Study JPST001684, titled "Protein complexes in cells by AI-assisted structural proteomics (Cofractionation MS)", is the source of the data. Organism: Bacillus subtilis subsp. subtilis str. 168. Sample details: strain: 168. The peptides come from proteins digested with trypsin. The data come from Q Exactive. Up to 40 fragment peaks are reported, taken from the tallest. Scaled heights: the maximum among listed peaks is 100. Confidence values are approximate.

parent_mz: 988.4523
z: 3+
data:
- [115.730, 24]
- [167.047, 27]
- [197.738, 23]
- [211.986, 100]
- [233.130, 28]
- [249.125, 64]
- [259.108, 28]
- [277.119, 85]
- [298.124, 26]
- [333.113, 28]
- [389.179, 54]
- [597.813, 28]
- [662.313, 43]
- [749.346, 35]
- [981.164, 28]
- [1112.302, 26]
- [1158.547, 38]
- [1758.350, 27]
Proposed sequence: EFVLDM(+15.99)AETHDIPYQYFVSGGGTDAGK (0.60); else other (0.40)
Precursor neutral mass: 2962.335 Da
Peak assignments: y8 (662.313), y9 (749.346), y12 (1158.547), b2 (277.119), b2-18 (259.108), a2 (249.125), int PYQ (389.179)